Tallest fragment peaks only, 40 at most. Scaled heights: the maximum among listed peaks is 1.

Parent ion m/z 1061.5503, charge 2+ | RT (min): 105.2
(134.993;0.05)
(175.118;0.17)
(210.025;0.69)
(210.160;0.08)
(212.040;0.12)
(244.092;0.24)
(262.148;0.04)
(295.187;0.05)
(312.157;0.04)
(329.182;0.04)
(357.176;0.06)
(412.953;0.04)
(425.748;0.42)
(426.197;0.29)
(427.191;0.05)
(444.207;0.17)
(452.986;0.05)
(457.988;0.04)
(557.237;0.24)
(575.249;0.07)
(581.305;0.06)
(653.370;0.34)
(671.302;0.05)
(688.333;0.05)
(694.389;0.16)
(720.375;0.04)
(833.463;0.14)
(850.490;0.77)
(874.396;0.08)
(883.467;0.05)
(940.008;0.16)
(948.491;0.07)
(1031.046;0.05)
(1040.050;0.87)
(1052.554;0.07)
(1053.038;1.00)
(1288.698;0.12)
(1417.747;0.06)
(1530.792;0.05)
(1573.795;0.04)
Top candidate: (carb)-AEISMLEGAVLDIRYGVSR
Confidence: fairly confident, 85%
PTMs: carbamylation on the N-terminus
Molecular formula: C91H152N26O30S
Monoisotopic mass: 2121.0888 Da
Mass error: -1.3 ppm
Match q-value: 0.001
From protein: Glutathione S-transferase class-mu 26 kDa isozyme (P08515)
Location: 90-108
Organism: Schistosoma japonicum
Observed mass: 2121.086 Da
Order taken from the database: A1-E2, A9-D12, I13-R14, Y15-V17
What each peak is: y1 175.118, b2 244.092, y2 262.148, a3 329.182, b3 357.176, b4-H2O 426.197, b4 444.207, b5-H2O 557.237, b5 575.249, y5 581.305, y12++ 653.370, b6 688.333, y6-NH3 720.375, y7-NH3 833.463, y7 850.490, b8 874.396, y16++ 883.467, y17++ 940.008, y8-NH3 948.491, precursor-H2O++ 1052.554, precursor-NH3++ 1053.038, y12-NH3 1288.698, y13-NH3 1417.747

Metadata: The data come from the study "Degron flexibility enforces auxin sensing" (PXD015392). The biological source of the sample is Arabidopsis thaliana. Enzymatic digestion was performed using trypsin. The spectra were recorded on Q Exactive Plus.